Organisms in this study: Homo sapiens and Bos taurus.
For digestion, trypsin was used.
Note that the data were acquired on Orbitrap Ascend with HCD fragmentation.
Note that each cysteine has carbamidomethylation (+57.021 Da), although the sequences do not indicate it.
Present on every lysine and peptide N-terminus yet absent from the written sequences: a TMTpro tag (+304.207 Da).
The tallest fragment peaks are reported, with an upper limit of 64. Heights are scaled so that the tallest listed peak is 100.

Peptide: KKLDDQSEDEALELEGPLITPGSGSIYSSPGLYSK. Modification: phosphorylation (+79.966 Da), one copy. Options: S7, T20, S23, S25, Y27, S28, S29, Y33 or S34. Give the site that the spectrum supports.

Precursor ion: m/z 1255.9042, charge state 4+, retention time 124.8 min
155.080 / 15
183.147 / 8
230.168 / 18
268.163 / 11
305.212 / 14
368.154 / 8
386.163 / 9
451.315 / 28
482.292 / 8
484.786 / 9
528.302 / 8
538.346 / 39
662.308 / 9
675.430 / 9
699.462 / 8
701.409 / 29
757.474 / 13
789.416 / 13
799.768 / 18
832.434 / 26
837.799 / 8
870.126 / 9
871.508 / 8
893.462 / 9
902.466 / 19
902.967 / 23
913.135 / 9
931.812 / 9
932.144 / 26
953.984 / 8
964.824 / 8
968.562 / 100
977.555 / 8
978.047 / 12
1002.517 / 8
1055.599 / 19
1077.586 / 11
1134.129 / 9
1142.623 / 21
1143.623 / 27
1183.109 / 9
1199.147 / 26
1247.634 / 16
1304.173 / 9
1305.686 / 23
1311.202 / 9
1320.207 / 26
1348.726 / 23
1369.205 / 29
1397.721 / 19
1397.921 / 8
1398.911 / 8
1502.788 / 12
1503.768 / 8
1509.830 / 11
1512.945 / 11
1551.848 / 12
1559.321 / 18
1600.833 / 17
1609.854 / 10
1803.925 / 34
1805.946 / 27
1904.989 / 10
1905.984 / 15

Looking at b16(3+) at 931.812 and y16 at 1904.989, the match is with S7, not with T20. Judged by y15(2+) at 902.466, y15 at 1803.925 and y16 at 1904.989, the fit is to S7 and not to S23. The signal assigned to y15(2+) at 902.466, y15 at 1803.925 and y16 at 1904.989 is compatible with S7 and not with S25. S7 bears the modification, and the peptide is KKLDDQS[Phospho]EDEALELEGPLITPGSGSIYSSPGLYSK.

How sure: very strong
Assigned peaks: 155.080 -> int GP; 268.163 -> int GPL; 305.212 -> tag ion; 386.163 -> int PGSGS; 451.315 -> y1; 484.786 -> y6(2+); 528.302 -> y7(2+); 538.346 -> y2; 699.462 -> b4(2+); 701.409 -> y3; 871.508 -> y5; 893.462 -> y15-H2O(2+); 902.466 -> y15(2+); 902.967 -> y15(2+) M+1; 931.812 -> b16(3+); 932.144 -> b16(3+) M+1; 968.562 -> y6; 977.555 -> b9-H3PO4(2+); 1055.599 -> y7; 1077.586 -> b11-H3PO4(2+); 1134.129 -> b12-H3PO4(2+); 1142.623 -> y8; 1143.623 -> y8 M+1; 1183.109 -> b12(2+); 1247.634 -> b13(2+); 1304.173 -> b14(2+); 1305.686 -> y9; 1397.921 -> b4; 1509.830 -> b19-H3PO4(2+); 1512.945 -> b5; 1600.833 -> b20-NH3(2+); 1803.925 -> y15; 1904.989 -> y16; 1905.984 -> y16 M+1